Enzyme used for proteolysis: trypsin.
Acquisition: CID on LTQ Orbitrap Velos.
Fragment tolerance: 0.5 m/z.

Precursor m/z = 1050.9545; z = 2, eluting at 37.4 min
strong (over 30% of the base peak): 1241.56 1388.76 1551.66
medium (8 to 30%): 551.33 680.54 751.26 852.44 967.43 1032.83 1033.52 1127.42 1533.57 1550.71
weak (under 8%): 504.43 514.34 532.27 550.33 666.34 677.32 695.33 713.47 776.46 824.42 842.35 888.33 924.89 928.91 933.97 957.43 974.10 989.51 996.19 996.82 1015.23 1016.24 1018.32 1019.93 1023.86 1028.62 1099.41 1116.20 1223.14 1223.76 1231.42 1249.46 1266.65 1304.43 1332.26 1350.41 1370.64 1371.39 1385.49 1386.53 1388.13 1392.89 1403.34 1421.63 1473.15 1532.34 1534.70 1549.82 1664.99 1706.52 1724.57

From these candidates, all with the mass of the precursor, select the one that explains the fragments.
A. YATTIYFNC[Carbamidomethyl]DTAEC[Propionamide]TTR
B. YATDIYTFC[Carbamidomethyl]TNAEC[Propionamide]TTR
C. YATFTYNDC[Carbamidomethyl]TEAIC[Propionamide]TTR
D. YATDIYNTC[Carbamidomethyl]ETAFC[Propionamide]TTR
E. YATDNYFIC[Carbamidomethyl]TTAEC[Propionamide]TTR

Chosen: A (YATTIYFNC[Carbamidomethyl]DTAEC[Propionamide]TTR). Matched b and y ions per candidate: 20 for A, 8 for B, 5 for C, 7 for D and 10 for E.

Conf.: 0.90
Ions assigned: 532.27 is b5-H2O, 550.33 is b5, 551.33 is y4, 713.47 is b6, 751.26 is y6, 776.46 is y12++, 842.35 is b7-H2O, 852.44 is y7, 933.97 is y15++, 957.43 is b8-NH3, 967.43 is y8, 1127.42 is y9, 1241.56 is y10, 1249.46 is b10, 1370.64 is y11-H2O, 1388.76 is y11, 1421.63 is b12, 1533.57 is b13-NH3 or y12-H2O, 1550.71 is b13, 1551.66 is y12